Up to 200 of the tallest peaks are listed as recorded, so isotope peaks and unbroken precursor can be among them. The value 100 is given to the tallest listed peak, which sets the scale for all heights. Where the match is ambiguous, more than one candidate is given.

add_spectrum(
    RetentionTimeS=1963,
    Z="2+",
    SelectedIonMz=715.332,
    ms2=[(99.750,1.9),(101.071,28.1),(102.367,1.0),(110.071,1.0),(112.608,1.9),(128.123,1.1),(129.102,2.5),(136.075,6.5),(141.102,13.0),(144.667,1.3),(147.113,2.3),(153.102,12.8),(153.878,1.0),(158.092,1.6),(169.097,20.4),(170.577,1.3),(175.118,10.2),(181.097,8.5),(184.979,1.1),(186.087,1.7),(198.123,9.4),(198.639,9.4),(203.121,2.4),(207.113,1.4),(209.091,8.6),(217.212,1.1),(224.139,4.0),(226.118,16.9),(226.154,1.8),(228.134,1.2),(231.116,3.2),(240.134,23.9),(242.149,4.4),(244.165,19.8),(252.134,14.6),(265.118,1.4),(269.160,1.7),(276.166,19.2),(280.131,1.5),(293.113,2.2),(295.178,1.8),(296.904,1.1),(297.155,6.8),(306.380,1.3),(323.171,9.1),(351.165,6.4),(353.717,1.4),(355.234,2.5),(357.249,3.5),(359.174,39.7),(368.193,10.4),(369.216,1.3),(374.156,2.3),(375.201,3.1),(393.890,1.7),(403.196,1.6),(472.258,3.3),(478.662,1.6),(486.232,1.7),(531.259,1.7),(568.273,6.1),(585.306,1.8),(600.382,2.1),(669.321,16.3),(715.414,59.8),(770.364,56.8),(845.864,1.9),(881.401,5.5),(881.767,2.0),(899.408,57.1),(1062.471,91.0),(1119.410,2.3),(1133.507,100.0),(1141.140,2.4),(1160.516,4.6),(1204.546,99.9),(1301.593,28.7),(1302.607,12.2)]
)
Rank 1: [+57.0215]-APAAYETTYETR, probability 0.60
Fragment annotation: 175.118 [y1 +R] | 276.166 [y2 +T] | 568.273 [y4 +YE] | 669.321 [y5 +T] | 770.364 [y6 +T] | 899.408 [y7 +E] | 1062.471 [y8 +Y] | 1133.507 [y9 +A] | 1204.546 [y10 +A] | 1301.593 [y11 +P] | 226.118 [b2 +[+57.0215]-AP] | 297.155 [b3 +A] | 368.193 [b4 +A] | 531.259 [b5 +Y] | 158.092 [y1-NH3] | 881.401 [y7-H2O] | 101.071 [a1] | 198.123 [a2] | 269.160 [a3] | 141.102 [internal PA-CO] | 169.097 [internal PA] | 240.134 [internal PAA] | 265.118 [internal TY] | 293.113 [internal YE] | 403.196 [internal PAAY] | 136.075 [immonium Y] | 1302.607 [y11 M+1]

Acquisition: Source species: Schistosoma mansoni. Sample details: material: esophageal fragment of adult worm; time: adult, 45 days after mouse infection. enzyme=trypsin. Run on Q Exactive HF.